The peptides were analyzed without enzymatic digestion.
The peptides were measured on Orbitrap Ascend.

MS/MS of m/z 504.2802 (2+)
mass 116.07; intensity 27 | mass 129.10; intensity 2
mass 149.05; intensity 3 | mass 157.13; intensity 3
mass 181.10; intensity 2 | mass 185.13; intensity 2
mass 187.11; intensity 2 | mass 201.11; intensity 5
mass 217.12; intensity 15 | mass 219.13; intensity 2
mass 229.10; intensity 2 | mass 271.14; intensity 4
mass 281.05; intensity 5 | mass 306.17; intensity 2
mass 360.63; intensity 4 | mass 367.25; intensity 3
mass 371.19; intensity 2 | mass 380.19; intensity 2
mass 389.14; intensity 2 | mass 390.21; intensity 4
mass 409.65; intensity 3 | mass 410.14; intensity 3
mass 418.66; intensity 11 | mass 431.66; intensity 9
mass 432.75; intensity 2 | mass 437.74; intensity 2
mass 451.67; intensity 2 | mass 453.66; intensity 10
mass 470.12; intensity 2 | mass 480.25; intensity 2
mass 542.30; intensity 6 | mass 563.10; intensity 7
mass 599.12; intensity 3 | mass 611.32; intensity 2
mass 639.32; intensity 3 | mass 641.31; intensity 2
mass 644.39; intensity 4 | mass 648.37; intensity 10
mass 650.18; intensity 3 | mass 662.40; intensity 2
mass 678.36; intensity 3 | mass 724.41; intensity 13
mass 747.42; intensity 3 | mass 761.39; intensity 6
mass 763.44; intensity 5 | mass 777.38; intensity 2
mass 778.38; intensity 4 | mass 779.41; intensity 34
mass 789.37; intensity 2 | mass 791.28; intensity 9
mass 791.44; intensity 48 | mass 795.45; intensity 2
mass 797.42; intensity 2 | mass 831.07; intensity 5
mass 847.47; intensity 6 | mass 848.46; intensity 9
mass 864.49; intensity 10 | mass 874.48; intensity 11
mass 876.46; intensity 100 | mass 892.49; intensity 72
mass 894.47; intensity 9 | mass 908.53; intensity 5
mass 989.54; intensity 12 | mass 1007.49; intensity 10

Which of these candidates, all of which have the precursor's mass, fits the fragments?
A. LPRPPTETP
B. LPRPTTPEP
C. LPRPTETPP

LPRPPTETP (A). Matching the b and y ions to the spectrum gives 9 for A, 7 for B and 7 for C.

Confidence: almost certain
Fragment annotation: 116.07 is y1; 217.12 is y2; 367.25 is b3; 390.21 is y7-H2O 2+; 437.74 is b8-H2O 2+; 641.31 is y6; 644.39 is b6-H2O; 662.40 is b6; 678.36 is internal PRPPTE; 763.44 is a7; 779.41 is y7-H2O; 791.44 is b7; 797.42 is y7; 864.49 is a8; 874.48 is b8-H2O; 876.46 is y8-H2O; 892.49 is b8; 894.47 is y8